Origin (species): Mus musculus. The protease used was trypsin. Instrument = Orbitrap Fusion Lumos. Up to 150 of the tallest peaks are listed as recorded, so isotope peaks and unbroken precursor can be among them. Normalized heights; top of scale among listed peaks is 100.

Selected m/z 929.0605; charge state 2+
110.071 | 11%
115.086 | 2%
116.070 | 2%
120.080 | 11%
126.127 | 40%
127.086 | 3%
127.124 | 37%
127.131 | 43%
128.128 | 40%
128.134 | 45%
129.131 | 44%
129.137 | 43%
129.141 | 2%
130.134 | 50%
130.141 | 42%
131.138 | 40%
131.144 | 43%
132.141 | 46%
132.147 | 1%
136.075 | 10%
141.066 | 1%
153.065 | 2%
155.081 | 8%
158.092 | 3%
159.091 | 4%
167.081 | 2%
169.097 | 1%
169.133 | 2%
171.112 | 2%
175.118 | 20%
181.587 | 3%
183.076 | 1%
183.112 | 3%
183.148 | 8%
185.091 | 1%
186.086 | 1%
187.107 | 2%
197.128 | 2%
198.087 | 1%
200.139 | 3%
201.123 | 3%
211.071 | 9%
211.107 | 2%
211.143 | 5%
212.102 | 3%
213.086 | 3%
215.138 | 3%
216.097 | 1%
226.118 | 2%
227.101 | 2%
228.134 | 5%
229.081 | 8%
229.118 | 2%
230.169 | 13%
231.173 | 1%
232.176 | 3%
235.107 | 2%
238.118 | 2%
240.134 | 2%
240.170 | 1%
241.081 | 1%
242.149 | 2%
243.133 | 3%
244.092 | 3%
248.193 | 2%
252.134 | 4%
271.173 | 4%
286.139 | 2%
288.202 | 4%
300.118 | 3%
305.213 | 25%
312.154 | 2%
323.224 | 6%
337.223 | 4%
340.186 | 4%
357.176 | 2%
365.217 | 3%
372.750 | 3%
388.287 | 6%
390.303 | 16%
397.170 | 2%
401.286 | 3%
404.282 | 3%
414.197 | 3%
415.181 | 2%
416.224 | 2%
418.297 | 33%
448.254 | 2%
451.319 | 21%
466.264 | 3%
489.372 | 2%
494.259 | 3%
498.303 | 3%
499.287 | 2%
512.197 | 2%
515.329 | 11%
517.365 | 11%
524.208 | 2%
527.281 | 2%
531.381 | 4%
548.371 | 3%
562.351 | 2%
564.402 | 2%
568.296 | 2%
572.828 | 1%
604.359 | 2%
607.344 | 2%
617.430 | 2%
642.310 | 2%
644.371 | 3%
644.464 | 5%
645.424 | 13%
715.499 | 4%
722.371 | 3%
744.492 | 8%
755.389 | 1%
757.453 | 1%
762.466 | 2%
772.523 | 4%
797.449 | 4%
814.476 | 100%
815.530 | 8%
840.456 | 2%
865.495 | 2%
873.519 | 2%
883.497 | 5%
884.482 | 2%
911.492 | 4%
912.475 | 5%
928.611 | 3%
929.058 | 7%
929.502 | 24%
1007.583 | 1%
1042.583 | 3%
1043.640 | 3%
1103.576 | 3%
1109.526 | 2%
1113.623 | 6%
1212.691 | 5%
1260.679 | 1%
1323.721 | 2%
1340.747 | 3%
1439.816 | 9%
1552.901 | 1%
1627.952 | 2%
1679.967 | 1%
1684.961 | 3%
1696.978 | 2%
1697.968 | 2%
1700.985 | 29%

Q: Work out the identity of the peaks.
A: 175.118 y1 +R, 288.202 y2 +L, 401.286 y3 +I, 515.329 y4 +N, 644.371 y5 +E, 757.453 y6 +L, 814.476 y7 +G, 1042.583 y9 +LN(deam), 1113.623 y10 +A, 1212.691 y11 +V, 1340.747 y12 +Q, 1439.816 y13 +V, 418.297 b1 +(tmtpro)-I, 517.365 b2 +V, 645.424 b3 +Q, 744.492 b4 +V, 815.530 b5 +A, 1043.640 b7 +LN(deam), 158.092 y1-NH3, 271.173 y2-NH3, 498.303 y4-NH3, 797.449 y7-NH3, 911.492 y8-H2O, 912.475 y8-NH3, 1323.721 y12-NH3, 390.303 a1, 489.372 a2, 617.430 a3, 929.058 precursor^2, 171.112 internal-VA, 200.139 internal-VQ-CO, 201.123 internal-LN(deam)-CO, 215.138 internal-LE-CO, 216.097 internal-EN-CO, 228.134 internal-VQ, 229.118 internal-LN(deam), 243.133 internal-LE, 244.092 internal-EN, 286.139 internal-LN(deam)G, 357.176 internal-LEN, 414.197 internal-GLEN, 415.181 internal-N(deam)GLE, 305.213 cleaved tag, 126.127 reporter, 127.124 reporter, 127.131 reporter, 128.128 reporter, 128.134 reporter, 129.131 reporter, 129.137 reporter, 129.141 reporter, 130.134 reporter, 130.141 reporter, 131.138 reporter, 131.144 reporter, 132.141 reporter, 132.147 reporter

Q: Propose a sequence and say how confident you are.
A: (tmtpro)-IVQVALN(deam)GLENILR
Assignment confidence: high
Not ruled out: nothing close

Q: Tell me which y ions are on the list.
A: y1, y2, y3, y4, y5, y6, y7, y9, y10, y11, y12 and y13.